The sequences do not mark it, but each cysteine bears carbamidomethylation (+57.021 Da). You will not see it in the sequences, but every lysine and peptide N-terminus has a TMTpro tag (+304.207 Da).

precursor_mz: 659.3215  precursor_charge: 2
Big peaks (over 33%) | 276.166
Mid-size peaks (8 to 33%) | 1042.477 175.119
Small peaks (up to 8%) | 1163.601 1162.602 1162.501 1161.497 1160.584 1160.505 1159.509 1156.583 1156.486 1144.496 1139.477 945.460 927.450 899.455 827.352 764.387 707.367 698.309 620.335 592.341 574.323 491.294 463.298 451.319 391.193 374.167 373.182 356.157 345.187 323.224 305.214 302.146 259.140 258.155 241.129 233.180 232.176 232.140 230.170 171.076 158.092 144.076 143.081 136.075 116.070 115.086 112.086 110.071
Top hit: WESGYN(deam)TR
Match probability: 99%
Calculated mass: 1316.6322 Da
Share of listed intensity explained: 74%
Bond coverage: 7 of 7
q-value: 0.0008
Source protein: Lysozyme C (LYZ, P61626)
Protein's organism: Homo sapiens
Observed mass: 1316.628 Da
Residues the ladder does not order: none
Explained peaks: 276.166 [y2], 1042.477 [b6], 175.119 [y1], 259.140 [y2-17], 491.294 [b1], 764.387 [b4], 620.335 [b2], 158.092 [y1-17], 305.214 [intact tag], 391.193 [y3], 136.075 [immonium Y], 698.309 [y6], 927.450 [b5], 707.367 [b3], 463.298 [a1], 899.455 [a5], 374.167 [y3-17], 258.155 [y2-18], 373.182 [y3-18], 112.086 [immonium R-17], 827.352 [y7], 592.341 [a2]

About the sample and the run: The sample was taken from Homo sapiens. The protease here was trypsin. Run on Orbitrap Exploris 480, fragmented with HCD.